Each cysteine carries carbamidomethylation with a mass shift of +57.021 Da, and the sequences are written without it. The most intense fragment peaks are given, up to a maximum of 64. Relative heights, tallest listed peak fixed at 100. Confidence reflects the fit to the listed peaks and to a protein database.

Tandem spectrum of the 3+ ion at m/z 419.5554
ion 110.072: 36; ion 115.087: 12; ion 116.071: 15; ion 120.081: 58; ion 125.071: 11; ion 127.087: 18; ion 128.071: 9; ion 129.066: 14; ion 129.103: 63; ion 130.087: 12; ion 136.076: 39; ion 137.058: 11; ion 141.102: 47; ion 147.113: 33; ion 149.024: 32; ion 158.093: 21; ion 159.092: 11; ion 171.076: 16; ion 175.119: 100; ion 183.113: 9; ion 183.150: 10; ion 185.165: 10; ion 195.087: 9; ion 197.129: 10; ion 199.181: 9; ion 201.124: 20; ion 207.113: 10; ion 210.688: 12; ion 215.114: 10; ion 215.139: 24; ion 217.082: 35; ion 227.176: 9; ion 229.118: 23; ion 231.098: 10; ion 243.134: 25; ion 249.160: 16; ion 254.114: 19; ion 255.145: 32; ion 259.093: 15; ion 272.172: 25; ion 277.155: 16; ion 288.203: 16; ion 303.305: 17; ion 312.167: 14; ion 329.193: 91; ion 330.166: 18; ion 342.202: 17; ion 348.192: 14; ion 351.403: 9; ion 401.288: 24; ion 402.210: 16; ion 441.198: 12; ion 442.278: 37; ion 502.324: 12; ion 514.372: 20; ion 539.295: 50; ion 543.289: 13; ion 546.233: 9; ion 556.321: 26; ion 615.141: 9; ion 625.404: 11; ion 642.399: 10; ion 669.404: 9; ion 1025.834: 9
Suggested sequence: TDLEELNLGPR
Confidence: confident, 99%
Other candidates: n/a
Share of listed intensity explained: 34% | Bonds covered: 8 of 10 | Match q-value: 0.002 | Observed mass: 1255.644 Da | Order not fixed by the main ion series: T1-D2
Peak labels: 175.119 -> y1, 272.172 -> y2, 329.193 -> y3, 442.278 -> y4, 556.321 -> y5, 669.404 -> y6, 217.082 -> b2, 330.166 -> b3, 158.093 -> y1-NH3, 255.145 -> y2-NH3, 312.167 -> y3-NH3, 539.295 -> y5-NH3, 441.198 -> b4-H2O

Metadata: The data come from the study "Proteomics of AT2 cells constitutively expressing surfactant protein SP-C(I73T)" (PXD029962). Species sampled: Mus musculus. Proteomic comparison of isolated lung alveolar type 2 cells from postnatal day 21 mice. Mice carry the surfactant protein C I73T knock-in mutation, with or without AT2-specific Emc3 deletion, and are compared with controls. The aim is to see how Emc3 loss changes the proteome altered by the mutation. Enzymatic digestion was performed using trypsin. The peptide ions were fragmented by HCD; the mass spectrometer was Q Exactive HF.